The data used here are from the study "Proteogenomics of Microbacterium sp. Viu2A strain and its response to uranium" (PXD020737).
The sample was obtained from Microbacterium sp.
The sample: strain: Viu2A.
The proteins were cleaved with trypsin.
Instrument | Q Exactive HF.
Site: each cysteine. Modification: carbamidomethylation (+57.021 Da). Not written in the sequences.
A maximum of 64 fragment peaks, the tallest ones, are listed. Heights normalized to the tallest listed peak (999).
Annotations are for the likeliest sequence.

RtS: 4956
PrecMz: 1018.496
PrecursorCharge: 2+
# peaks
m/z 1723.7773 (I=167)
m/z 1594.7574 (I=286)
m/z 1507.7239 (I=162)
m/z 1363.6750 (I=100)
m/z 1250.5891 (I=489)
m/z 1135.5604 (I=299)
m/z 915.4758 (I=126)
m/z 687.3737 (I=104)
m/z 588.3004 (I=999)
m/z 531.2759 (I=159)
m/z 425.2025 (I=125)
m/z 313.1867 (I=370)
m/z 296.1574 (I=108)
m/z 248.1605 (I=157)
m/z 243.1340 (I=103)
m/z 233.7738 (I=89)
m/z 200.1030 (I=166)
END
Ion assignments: 248.1605 y2; 531.2759 y5; 588.3004 y6; 915.4758 y9; 1135.5604 y11; 1250.5891 y12; 1363.6750 y13; 1507.7239 y15; 1594.7574 y16; 200.1030 b2; 313.1867 b3; 296.1574 b3-NH3; 425.2025 b4-NH3; 243.1340 internal LE
Rank 1: QALESGSIDGYDLVGPADTK
Estimated confidence: confident, 99%
PTMs: none
Calculated monoisotopic mass: 2034.9746 Da
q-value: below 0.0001
Measured neutral mass: 2034.977 Da